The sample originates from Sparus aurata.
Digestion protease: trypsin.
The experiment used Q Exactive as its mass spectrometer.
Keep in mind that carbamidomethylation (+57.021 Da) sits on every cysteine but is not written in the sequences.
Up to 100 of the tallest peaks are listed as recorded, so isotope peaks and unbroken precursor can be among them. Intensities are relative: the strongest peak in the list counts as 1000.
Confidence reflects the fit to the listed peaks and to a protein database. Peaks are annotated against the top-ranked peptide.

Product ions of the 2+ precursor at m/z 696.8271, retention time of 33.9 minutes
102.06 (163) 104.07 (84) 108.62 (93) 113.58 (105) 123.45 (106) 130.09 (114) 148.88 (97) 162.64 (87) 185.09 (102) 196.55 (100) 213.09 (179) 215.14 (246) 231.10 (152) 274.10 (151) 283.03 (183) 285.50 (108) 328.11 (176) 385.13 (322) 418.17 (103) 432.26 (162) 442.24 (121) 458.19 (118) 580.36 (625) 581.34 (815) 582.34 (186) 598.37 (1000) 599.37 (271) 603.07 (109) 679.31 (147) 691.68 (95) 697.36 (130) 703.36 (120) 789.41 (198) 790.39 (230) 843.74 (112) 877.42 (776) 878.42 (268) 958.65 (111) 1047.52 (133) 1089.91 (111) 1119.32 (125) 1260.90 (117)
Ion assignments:
m/z 877.42: y_8
m/z 385.13: b_4-H2O
m/z 878.42: y_8 isotope
m/z 790.39: y_7
m/z 213.09: b_2-H2O
m/z 328.11: b_3-H2O
m/z 102.06: a_1
m/z 231.10: b_2
m/z 274.10: int TDG
m/z 1047.52: y_10
m/z 703.36: y_6
m/z 458.19: int AQEE
m/z 130.09: y_1-NH3
Shortlist:
1. ETDGLSSAQEEVK, probability 0.90
Modifications: none | Monoisotopic mass: 1391.6416 Da | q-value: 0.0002 | Protein: Transmembrane protein 41B (TMEM41B, A0A671W781) | Neutral mass: 1391.640 Da | Order taken from the database: E1-T2, G4-L5, A8-K13